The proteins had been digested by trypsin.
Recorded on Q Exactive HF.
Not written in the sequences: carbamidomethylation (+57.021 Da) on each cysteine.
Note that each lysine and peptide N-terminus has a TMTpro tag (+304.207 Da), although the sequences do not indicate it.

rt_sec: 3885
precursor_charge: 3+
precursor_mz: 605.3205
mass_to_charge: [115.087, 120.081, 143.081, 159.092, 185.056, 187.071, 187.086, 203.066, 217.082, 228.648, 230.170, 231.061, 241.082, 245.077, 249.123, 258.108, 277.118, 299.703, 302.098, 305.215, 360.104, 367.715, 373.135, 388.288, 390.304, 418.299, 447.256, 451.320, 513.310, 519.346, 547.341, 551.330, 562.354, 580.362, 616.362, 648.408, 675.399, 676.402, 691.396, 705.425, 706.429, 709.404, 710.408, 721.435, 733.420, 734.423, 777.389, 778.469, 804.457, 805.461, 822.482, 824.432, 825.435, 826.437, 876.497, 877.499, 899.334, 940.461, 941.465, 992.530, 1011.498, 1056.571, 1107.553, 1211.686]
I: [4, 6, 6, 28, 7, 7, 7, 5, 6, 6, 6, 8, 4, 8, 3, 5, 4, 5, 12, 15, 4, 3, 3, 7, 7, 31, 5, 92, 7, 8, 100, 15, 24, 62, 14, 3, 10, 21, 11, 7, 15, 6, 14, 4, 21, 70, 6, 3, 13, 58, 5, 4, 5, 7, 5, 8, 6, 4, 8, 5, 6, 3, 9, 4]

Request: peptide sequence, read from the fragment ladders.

A precursor at m/z 605.3205 with charge 3+ means a neutral mass of 1812.940 Da.

In the y series, reading runs from the C-terminus and begins at water plus a proton (19.018):
y1 451.320: +432.302 = K(+304.21)
y2 580.362: +129.042 = E
y3 709.404: +129.042 = E
y4 824.432: +115.028 = D
From the last y ion to the intact peptide (MH+): 989.51 = a gap of unknown composition

Here is the b series, read from the N-terminus and starting from a proton (1.007):
b1 418.299: +417.292 = L/I with the terminal +304.21
b2 547.341: +129.042 = E
b3 733.420: +186.079 = W
b4 804.457: +71.037 = A

Given the precursor mass, the b ion at 804.457 and the y ion at 824.432 break bonds that are 186.07 apart: a mass that would fit W, or A + D, or E + G

Putting the steps together: LEWA[gap 186.07]DEEK. This is not a full sequence. Any L could be I.

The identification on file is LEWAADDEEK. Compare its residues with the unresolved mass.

Gap 186.07 -> AD (186.064)
The whole peptide comes to 1812.939 Da, against 1812.940 measured.

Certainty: confident
Fragment annotation:
mz,ion
115.087,internal AA-CO
143.081,internal AA
159.092,Imm-W
187.071,internal AD
203.066,internal DD-CO
217.082,internal DE-CO
231.061,internal DD
245.077,internal DE
258.108,internal AAD
302.098,internal ADD
305.215,cleaved tag
360.104,internal DDE
373.135,internal AADD
390.304,a1
418.299,b1
451.320,y1
519.346,a2
547.341,b2
562.354,y2-H2O
580.362,y2
691.396,y3-H2O
705.425,a3
709.404,y3
733.420,b3
804.457,b4
824.432,y4